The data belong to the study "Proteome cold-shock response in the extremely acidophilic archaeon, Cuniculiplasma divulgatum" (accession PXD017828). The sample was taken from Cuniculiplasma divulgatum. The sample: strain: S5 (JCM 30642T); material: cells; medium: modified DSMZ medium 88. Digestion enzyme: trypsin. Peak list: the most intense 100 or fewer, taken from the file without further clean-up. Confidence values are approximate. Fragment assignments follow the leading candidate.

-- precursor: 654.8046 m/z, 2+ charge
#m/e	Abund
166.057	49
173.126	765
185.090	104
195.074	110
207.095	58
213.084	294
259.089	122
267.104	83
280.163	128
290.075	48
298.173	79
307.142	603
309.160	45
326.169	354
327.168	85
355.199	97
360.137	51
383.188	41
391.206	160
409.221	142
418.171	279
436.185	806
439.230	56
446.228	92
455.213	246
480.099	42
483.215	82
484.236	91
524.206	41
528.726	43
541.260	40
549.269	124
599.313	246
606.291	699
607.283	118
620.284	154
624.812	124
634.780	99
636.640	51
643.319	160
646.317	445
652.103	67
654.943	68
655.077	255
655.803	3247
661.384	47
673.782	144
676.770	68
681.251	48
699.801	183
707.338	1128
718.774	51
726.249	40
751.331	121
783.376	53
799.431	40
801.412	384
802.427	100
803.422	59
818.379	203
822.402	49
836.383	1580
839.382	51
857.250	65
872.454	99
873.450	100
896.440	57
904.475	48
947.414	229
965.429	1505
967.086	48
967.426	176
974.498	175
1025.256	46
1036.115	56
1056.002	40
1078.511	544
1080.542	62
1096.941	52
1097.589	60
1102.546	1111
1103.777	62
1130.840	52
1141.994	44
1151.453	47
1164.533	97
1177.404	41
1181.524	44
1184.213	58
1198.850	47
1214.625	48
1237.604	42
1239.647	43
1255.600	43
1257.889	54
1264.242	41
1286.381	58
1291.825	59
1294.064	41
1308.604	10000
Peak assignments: 307.142 = y2 | 436.185 = y3 | 549.269 = y4 | 606.291 = y5 | 707.338 = y6 | 836.383 = y7 | 965.429 = y8 | 483.215 = y8^2 | 1078.511 = y9 | 418.171 = y3-H2O | 818.379 = y7-H2O | 947.414 = y8-H2O | 213.084 = b2-H2O | 326.169 = b3-H2O | 455.213 = b4-H2O | 1308.604 = precursor | 360.137 = internal EET
What it could be:
1. ETLEETGIEC[Carbamidomethyl]K (99%)
PTMs: carbamidomethylation on C10
Monoisotopic mass: 1307.5915 Da
Precursor mass error: +2.4 ppm
Intensity explained: 61%
Cleavages seen: 8 of 10
From protein: Bis(5'-nucleosyl)-tetraphosphatase [asymmetrical] (CPM_0431, A0A1N5T5B8)
Residues: 50-60
Organism: Cuniculiplasma divulgatum
Residues whose order the peaks leave open: E1-T2, C10-K11